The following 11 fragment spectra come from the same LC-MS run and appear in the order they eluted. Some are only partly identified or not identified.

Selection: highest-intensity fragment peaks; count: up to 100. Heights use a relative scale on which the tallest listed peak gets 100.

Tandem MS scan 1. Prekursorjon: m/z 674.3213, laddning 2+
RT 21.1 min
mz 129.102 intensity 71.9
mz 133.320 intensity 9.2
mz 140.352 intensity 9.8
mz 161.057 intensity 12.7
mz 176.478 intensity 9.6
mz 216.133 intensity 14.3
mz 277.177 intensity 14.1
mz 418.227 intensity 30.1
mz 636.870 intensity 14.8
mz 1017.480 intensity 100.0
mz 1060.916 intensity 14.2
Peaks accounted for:
m/z 1017.480: y10
m/z 216.133: b2
Potential peptides:
#1 KSDTPQSPSLNSS - possible, 40%
#2 other - possible, 60%
Precursor neutral mass: 1346.628 Da

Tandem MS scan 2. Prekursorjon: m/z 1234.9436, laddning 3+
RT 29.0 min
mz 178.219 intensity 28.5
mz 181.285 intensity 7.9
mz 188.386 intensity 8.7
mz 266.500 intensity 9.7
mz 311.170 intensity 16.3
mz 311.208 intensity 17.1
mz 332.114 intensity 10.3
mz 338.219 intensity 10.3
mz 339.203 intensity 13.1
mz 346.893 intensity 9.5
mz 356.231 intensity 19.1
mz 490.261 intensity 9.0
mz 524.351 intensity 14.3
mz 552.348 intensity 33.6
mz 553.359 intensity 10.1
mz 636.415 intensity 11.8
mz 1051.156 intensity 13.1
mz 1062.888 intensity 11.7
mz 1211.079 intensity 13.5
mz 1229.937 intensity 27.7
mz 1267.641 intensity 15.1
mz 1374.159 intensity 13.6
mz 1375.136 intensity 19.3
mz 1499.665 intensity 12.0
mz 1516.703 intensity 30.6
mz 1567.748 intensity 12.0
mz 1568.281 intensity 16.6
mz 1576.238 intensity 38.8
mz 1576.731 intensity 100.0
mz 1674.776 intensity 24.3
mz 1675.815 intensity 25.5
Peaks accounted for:
m/z 490.261: y5
m/z 1267.641: y12
m/z 1675.815: y16
m/z 1211.079: y22++
m/z 1374.159: y25++
m/z 1576.238: y29++
m/z 356.231: b3
m/z 552.348: b5
m/z 1567.748: y29-NH3++
m/z 338.219: b3-H2O
m/z 339.203: b3-NH3
m/z 311.170: internal NPV
m/z 1576.731: y29++ M+1
Potential peptides:
#1 KLNPVPGSYPTQSC(pam)HPHLSPSHPVSQTQHASGQK - unlikely, 35%
#2 other - likely, 65%
Precursor neutral mass: 3701.809 Da

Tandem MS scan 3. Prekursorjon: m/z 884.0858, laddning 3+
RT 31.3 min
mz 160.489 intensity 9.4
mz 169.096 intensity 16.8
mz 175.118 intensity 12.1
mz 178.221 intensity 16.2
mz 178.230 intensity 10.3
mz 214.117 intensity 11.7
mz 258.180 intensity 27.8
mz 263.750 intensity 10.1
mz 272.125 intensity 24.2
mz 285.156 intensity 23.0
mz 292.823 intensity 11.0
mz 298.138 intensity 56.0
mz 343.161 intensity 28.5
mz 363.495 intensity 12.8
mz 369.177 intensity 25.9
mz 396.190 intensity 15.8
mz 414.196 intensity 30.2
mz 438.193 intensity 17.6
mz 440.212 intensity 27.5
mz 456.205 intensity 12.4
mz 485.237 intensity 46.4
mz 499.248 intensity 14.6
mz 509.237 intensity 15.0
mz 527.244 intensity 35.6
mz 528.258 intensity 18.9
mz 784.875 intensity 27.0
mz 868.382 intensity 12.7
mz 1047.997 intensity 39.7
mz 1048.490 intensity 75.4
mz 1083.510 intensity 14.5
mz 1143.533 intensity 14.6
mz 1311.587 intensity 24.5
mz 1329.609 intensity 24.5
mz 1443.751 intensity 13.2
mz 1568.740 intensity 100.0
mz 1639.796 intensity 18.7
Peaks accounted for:
m/z 1143.533: y10
m/z 1329.609: y12
m/z 1568.740: y15
m/z 784.875: y15++
m/z 1639.796: y16
m/z 1047.997: y21++
m/z 1083.510: y22++
m/z 272.125: b3
m/z 343.161: b4
m/z 414.196: b5
m/z 485.237: b6
m/z 499.248: y9-NH3++
m/z 1311.587: y12-H2O
m/z 396.190: b5-H2O
m/z 169.096: internal AP
m/z 214.117: internal AAA
m/z 285.156: internal AAAA
m/z 298.138: internal PAE
m/z 369.177: internal APAE
m/z 456.205: internal PAESA
m/z 527.244: internal PAESAA
m/z 1048.490: y21++ M+1
Potential peptides:
#1 AAEAAAAPAESAAPAAGEEPSKEE(me)GEPK - unlikely, 5%
#2 AAEAAAAPAESAAPAAGEEPSKE(me)EGEPK - unlikely, 5%
#3 AAEAAAAPAESAAPAAGEEPSKEEGE(me)PK - unlikely, 5%
#4 AAEAAAAPAESAAPAAGEE(me)PSKEEGEPK - unlikely, 5%
#5 other - likely, 80%
Too few site-determining ions to place the modification firmly.
Precursor neutral mass: 2649.236 Da

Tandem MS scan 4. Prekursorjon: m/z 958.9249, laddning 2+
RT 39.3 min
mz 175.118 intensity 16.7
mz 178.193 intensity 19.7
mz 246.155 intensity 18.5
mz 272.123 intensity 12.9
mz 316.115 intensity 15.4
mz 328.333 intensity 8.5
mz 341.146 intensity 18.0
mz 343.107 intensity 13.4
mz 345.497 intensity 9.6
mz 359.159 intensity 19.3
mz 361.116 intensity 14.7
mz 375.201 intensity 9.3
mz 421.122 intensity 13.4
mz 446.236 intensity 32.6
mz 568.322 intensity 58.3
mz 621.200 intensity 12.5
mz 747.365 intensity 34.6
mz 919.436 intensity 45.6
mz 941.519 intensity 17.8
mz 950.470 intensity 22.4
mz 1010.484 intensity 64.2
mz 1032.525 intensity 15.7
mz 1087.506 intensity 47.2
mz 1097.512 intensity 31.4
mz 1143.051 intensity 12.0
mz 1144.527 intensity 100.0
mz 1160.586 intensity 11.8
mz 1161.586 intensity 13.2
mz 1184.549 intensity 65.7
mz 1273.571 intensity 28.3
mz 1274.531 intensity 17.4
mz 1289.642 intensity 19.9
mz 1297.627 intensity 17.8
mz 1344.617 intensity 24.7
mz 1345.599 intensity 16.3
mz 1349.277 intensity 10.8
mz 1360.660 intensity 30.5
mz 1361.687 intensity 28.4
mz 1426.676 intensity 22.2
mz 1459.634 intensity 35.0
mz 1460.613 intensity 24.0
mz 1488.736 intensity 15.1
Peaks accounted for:
m/z 175.118: y1
m/z 375.201: y3
m/z 446.236: y4
m/z 747.365: y7
m/z 1087.506: y11
m/z 1144.527: y12
m/z 1273.571: y13
m/z 1344.617: y14
m/z 1459.634: y15
m/z 272.123: b3
m/z 359.159: b4
m/z 341.146: b4-H2O
m/z 316.115: internal DAE
Potential peptides:
#1 VGDSVDAEGPAGDSVDAE(me)GR - possible, 55%
#2 VGDSVDAEGPAGDSVDAEGR(me) - unlikely, 30%
#3 other - unlikely, 15%
Too few site-determining ions to place the modification firmly.
Taxon: Homo sapiens | Precursor neutral mass: 1915.835 Da

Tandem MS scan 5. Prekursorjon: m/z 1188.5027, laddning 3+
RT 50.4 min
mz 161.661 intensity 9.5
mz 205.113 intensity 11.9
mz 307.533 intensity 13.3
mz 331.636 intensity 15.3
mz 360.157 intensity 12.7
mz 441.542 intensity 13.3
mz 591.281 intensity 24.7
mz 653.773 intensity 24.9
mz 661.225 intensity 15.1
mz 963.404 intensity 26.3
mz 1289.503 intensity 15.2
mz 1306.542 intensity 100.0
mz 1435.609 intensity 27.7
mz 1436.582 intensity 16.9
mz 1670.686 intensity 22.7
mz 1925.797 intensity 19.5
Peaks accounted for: nothing assigned
Potential peptides: no peptide assigned
Precursor neutral mass: 3562.486 Da

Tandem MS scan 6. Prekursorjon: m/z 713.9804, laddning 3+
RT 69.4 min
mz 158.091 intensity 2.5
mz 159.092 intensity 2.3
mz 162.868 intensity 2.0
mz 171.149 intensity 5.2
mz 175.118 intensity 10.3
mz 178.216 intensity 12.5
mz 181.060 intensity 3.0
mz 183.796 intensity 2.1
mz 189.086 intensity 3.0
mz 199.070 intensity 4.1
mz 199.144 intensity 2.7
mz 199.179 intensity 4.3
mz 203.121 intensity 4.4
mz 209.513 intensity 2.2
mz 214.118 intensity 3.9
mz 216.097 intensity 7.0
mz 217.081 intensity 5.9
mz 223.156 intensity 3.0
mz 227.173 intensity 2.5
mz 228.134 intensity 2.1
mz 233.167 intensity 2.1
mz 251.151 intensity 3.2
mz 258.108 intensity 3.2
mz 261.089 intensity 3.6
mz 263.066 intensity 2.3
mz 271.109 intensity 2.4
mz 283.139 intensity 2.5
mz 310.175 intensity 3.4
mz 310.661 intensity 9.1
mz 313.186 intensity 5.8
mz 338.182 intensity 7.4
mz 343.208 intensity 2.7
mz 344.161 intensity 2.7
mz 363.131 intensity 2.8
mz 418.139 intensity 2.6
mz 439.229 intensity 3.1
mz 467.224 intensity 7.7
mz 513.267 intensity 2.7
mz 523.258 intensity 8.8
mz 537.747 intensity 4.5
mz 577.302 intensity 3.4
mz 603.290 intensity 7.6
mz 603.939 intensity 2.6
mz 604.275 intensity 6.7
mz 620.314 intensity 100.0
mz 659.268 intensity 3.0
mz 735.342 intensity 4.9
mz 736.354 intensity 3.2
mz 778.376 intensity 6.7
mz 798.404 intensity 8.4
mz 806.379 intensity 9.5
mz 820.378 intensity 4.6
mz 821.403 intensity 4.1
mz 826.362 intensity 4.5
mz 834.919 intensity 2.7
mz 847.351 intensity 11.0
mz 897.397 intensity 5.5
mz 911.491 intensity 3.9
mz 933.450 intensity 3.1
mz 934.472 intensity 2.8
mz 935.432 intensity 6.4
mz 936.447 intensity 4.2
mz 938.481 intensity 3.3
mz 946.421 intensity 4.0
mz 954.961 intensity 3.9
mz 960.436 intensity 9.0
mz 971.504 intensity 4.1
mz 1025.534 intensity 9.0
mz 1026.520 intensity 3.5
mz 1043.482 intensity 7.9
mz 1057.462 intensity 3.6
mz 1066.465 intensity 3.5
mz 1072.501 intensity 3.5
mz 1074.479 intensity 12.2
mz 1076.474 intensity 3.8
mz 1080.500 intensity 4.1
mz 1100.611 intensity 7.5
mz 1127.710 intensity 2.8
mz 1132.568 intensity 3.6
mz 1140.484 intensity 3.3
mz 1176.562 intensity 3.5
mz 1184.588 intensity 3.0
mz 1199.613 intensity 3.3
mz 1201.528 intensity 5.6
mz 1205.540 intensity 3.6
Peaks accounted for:
m/z 175.118: y1
m/z 338.182: y2
m/z 523.258: y4
m/z 620.314: y5
m/z 310.661: y5++
m/z 735.342: y6
m/z 806.379: y7
m/z 1066.465: y9
m/z 217.081: b2
m/z 467.224: b4
m/z 847.351: b7
m/z 960.436: b8
m/z 1074.479: b9
m/z 537.747: b9++
m/z 158.091: y1-NH3
m/z 603.290: y5-NH3
m/z 199.070: b2-H2O
m/z 1057.462: b9-NH3
m/z 659.268: b11-NH3++
m/z 189.086: a2
m/z 439.229: a4
m/z 223.156: internal LH-CO
m/z 228.134: internal NL
m/z 251.151: internal LH
m/z 261.089: internal ME
m/z 283.139: internal PGQ
Potential peptides:
#1 SELHIENLNMEADPGQYR, carrying an aluminium ion in place of three protons (+23.958 Da) at an undetermined site - probable, 90%
Taxon: Homo sapiens | Precursor neutral mass: 2138.919 Da

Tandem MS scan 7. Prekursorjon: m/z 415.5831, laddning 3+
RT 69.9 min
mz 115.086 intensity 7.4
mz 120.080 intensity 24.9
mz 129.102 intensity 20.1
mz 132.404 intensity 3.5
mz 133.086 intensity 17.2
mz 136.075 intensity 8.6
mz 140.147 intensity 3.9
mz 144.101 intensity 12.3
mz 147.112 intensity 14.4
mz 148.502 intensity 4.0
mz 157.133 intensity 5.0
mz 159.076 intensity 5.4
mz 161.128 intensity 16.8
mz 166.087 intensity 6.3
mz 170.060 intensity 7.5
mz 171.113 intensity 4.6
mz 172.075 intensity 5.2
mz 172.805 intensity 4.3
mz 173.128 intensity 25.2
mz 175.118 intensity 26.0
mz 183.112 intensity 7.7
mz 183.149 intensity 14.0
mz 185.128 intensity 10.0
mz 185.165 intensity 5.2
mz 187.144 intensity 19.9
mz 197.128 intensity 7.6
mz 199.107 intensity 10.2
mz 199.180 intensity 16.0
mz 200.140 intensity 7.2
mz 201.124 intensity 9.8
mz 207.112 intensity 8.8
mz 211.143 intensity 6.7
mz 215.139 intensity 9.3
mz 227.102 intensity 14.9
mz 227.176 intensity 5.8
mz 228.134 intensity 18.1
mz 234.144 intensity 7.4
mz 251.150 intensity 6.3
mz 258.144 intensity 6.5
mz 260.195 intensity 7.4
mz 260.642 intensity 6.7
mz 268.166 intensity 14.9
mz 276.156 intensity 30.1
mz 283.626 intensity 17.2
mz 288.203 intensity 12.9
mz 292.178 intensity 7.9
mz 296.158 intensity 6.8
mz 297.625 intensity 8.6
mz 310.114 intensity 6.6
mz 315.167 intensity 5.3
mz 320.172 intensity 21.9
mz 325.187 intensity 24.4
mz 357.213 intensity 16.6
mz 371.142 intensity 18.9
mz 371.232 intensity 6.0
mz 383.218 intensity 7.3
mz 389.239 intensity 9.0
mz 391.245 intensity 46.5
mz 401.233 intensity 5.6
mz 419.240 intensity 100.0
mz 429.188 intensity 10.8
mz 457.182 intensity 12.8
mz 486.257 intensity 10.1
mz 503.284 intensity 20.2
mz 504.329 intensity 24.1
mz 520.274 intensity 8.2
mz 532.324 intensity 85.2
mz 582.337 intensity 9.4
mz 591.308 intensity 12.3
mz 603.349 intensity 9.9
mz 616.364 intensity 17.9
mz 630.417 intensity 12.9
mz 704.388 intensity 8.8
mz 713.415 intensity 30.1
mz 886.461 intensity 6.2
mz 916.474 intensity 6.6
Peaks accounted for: nothing assigned
Potential peptides: unknown
Precursor neutral mass: 1243.727 Da

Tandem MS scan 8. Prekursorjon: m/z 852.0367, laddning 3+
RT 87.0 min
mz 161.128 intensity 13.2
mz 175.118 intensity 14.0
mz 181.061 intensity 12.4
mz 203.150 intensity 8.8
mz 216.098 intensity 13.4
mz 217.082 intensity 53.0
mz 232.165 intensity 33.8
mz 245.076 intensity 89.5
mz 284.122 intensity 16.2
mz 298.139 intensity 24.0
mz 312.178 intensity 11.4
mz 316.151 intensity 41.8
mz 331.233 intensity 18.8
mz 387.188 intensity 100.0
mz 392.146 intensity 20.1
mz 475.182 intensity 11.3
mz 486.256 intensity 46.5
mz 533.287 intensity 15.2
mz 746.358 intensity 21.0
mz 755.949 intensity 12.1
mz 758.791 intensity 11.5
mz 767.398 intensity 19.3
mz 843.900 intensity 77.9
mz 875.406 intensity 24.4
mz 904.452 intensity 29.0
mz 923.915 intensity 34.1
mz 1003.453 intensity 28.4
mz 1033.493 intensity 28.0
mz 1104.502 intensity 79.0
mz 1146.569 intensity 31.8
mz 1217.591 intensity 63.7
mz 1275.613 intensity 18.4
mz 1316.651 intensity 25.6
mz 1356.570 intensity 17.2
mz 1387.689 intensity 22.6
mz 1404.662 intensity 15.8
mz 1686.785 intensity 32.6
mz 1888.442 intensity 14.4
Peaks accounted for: nothing assigned
Potential peptides: unknown
Precursor neutral mass: 2553.088 Da

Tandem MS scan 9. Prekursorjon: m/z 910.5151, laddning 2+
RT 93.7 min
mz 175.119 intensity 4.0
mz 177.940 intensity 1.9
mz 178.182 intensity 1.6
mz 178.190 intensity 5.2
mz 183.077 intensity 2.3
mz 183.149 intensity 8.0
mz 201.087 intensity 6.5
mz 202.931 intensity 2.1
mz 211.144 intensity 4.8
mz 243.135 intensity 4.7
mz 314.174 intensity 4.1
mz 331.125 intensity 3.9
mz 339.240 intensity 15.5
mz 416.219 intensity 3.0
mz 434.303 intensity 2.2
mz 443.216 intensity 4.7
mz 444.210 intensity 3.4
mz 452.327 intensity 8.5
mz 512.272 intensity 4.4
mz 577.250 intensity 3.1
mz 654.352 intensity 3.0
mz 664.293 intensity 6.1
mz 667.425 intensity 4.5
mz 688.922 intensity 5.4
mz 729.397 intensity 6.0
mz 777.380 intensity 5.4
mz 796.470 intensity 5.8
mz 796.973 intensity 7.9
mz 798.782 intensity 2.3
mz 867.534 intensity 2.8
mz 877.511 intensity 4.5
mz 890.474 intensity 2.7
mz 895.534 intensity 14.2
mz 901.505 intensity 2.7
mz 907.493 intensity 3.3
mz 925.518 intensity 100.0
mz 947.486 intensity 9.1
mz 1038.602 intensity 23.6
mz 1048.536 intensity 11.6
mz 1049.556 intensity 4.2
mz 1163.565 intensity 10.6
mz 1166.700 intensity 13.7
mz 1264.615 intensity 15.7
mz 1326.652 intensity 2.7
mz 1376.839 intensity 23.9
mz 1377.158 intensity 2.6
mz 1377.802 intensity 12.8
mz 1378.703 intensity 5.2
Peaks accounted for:
m/z 175.119: y1
m/z 729.397: y7
m/z 925.518: y9
m/z 1038.602: y10
m/z 1166.700: y11
m/z 1376.839: y13
m/z 688.922: y13++
m/z 796.470: y16++
m/z 444.210: b5
m/z 654.352: b7
m/z 895.534: b9
m/z 416.219: a5
m/z 867.534: a9
m/z 183.149: internal PI-CO
m/z 211.144: internal PI
m/z 339.240: internal PIK
m/z 452.327: internal PIKI
m/z 796.973: y16++ M+1
Potential peptides:
#1 LDSGAPIKIPVGPETLGR - probable, 90%
Theoretical neutral mass: 1819.0203 Da | Error: -2.6 ppm | Backbone bonds with an ion: 7 of 17 | Taxon: Homo sapiens | Precursor neutral mass: 1819.016 Da | Order not fixed by the main ion series: L1-D2, S3-A5, P6-I7, P10-V11, G12-G17

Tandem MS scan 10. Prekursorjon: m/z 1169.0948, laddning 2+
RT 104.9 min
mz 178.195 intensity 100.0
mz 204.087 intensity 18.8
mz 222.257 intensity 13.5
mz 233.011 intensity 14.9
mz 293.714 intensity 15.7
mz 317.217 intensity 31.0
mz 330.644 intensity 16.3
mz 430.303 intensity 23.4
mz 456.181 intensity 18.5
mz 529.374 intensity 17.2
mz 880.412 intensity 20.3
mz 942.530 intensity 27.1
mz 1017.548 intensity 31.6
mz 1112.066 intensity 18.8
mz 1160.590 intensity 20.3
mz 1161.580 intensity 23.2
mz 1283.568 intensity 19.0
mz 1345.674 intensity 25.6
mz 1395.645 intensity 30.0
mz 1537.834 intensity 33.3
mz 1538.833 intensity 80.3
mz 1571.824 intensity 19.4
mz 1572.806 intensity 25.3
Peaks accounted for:
m/z 317.217: y3
m/z 430.303: y4
m/z 529.374: y5
m/z 942.530: y9
m/z 1571.824: y14
m/z 880.412: b8
m/z 1395.645: b12
m/z 1160.590: precursor-NH3++
Potential peptides:
#1 N(deam)GLLTEHNIC(cam)EINGQNVIGLK - possible, 55%
#2 NGLLTEHN(deam)IC(cam)EINGQNVIGLK - unlikely, 30%
#3 other - unlikely, 15%
Too few site-determining ions to place the modification firmly.
Taxon: Homo sapiens | Precursor neutral mass: 2336.175 Da

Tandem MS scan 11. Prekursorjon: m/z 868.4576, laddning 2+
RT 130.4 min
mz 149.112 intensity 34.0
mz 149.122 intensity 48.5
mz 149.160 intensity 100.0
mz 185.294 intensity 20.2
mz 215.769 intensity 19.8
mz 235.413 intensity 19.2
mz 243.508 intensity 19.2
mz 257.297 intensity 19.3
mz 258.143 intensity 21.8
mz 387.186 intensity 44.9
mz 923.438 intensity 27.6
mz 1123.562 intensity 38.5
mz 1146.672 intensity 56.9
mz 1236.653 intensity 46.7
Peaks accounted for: nothing assigned
Potential peptides: unidentified
Precursor neutral mass: 1734.901 Da

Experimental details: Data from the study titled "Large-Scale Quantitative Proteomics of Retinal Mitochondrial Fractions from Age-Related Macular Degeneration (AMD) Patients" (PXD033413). The biological material was derived from Homo sapiens. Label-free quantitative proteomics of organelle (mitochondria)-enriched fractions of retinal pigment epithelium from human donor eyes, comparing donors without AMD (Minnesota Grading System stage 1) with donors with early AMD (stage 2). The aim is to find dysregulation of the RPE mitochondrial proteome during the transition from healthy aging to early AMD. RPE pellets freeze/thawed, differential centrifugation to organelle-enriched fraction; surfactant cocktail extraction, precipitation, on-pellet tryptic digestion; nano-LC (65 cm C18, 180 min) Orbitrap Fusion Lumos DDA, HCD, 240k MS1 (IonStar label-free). Enzyme: trypsin. The mass spectrometer was Orbitrap Fusion Lumos.